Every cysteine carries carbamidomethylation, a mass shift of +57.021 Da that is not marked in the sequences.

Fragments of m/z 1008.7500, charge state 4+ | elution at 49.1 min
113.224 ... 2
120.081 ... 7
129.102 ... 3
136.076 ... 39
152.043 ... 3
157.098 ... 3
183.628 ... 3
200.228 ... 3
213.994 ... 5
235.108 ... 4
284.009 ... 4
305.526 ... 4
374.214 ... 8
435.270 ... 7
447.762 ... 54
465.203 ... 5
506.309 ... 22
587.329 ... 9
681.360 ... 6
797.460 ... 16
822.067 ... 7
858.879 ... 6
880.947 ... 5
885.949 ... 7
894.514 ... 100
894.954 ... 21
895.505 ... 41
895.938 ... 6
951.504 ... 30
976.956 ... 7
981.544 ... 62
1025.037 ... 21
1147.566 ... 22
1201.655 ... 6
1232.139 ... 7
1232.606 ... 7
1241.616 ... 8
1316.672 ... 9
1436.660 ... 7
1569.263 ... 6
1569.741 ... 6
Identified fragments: 374.214 y(3) +AQR, 587.329 y(5) +NV, 797.460 y(7) +PL, 894.514 y(8) +P, 447.762 y(8)^2+, 981.544 y(9) +S, 1201.655 y(11) +GY, 1316.672 y(12) +D, 435.270 b(4), 506.309 b(5) +A, 894.954 b(16)^2+, 951.504 b(17)^2+ +L, 1025.037 b(18)^2+ +F, 885.949 b(16)-H2O^2+, 1232.606 b(22)-NH3^2+, 235.108 int(YA), 120.081 Imm-F, 136.076 Imm-Y
Match: ALIHAPPQRPQDDYSVLFEDTSYADGYSPPLNVAQR at M+1 - high, 90%
PTMs: none
Elemental formula: C180H268N48O58
Monoisotopic mass: 4029.9497 Da
Bond coverage: 12 of 35
Protein: SAGA-associated factor 29 (SGF29, Q96ES7)
Organism: Homo sapiens

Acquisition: Biological source: Homo sapiens. Proteolysis: trypsin. The method of fragmentation was HCD.